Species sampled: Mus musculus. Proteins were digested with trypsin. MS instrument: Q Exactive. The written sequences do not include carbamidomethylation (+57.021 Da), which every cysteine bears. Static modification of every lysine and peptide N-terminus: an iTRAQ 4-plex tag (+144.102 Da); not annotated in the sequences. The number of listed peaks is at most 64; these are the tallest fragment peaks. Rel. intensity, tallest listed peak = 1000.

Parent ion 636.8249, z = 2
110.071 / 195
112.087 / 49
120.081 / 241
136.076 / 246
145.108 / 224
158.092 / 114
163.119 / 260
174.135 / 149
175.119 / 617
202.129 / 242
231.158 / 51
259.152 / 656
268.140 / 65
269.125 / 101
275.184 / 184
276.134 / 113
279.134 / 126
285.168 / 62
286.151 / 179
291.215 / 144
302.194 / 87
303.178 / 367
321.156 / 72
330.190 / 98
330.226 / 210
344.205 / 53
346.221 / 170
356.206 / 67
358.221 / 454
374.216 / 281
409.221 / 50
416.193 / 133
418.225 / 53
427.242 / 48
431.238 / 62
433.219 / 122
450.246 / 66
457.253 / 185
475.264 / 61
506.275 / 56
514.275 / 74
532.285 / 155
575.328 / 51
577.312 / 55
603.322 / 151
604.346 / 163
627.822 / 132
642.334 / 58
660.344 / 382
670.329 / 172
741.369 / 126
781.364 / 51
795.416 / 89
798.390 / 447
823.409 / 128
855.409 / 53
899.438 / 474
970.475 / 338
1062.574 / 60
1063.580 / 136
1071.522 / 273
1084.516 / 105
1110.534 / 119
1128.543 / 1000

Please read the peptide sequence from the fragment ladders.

Precursor (2+) at m/z 636.8249: neutral mass 1271.635 Da.

The y ladder begins at 19.018 (water plus a proton) and is read from the C-terminus:
y1 175.119: +156.101 = R
y3 450.246: +275.127 = maybe F + Q; order not shown
y5 670.329: +220.083 = maybe G + Y; order not shown
y6 741.369: +71.040 = A
y7 798.390: +57.021 = G
y8 899.438: +101.048 = T
y10 1071.522: +172.084 = maybe A + T; order not shown
Last y -> MH+ (whole peptide): 201.12 = G with the terminal +144.10

b series, N-terminal end first, starting from the mass of a proton (1.007):
b1 202.129: +201.122 = G with the terminal +144.10
b2 303.178: +101.049 = T
b3 374.216: +71.038 = A
b4 475.264: +101.048 = T
b5 532.285: +57.021 = G
b6 603.322: +71.037 = A
b7 660.344: +57.022 = G
b8 823.409: +163.065 = Y
b9 970.475: +147.066 = F
Step from the final b ion to the whole peptide (MH+ - H2O): 284.16 = maybe Q + R; order not shown

Across the two ladders, b 970.475 to the complement of y 175.119: 128.06 = Q

The peptide matched here is GTATGAGYFQR; its mass is calculated as 1271.638 Da.

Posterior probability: 99%
Marked peaks: 175.12 y1, 899.44 y8, 798.39 y7, 660.34 b7, 303.18 b2, 970.48 b9, 374.22 b3, 1071.52 y10, 136.08 imm Y, 202.13 b1, 120.08 imm F, 145.11 tag ion, 457.25 b4-H2O, 275.18 a2, 286.15 y2-NH3, 670.33 y5, 346.22 a3, 532.29 b5, 603.32 b6, 174.14 a1, 627.82 parent-H2O++, 823.41 b8, 741.37 y6, 433.22 y3-NH3, 158.09 y1-NH3, 276.13 int(FQ), 795.42 a8, 514.28 b5-H2O, 356.21 b3-H2O, 450.25 y3, 285.17 b2-H2O, 475.26 b4, 642.33 b7-H2O, 575.33 a6, 781.36 y7-NH3, 112.09 imm R-NH3